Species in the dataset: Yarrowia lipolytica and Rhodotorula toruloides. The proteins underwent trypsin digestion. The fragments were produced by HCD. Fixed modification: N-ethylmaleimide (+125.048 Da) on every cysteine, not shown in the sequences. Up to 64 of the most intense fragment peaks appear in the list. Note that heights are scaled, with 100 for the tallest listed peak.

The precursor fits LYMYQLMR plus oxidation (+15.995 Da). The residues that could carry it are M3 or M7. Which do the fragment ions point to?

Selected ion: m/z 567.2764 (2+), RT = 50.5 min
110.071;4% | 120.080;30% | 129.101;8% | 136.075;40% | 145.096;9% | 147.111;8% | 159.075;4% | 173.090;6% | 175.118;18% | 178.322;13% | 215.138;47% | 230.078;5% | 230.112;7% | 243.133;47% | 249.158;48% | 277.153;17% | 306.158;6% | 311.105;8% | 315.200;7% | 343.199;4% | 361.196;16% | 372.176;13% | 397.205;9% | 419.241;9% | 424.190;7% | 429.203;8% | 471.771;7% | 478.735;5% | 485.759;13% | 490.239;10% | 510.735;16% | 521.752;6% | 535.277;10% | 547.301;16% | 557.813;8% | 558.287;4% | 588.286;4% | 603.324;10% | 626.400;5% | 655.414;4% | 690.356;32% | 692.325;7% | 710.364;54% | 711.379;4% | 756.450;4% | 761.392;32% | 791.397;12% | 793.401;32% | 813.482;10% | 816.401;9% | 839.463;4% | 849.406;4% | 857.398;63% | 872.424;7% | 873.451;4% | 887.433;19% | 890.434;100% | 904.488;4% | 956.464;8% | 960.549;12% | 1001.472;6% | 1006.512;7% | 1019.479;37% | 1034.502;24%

Modification site M3, peptide LYM[+15.9949]YQLMR. y3 at 419.241, y4 at 547.301 and y5 at 710.364 can be matched with the modification on M3, but not with it on M7.

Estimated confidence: 99%
Identified fragments:
* 136.08 = imm(Y)
* 175.12 = y1
* 249.16 = a2
* 277.15 = b2
* 306.16 = y2
* 397.21 = y6-CH4SO++
* 419.24 = y3
* 424.19 = b3
* 429.20 = y6++
* 478.74 = y7-CH4SO++
* 510.74 = y7++
* 535.28 = prec-CH4SO++
* 547.30 = y4
* 710.36 = y5
* 793.40 = y6-CH4SO
* 857.40 = y6
* 956.46 = y7-CH4SO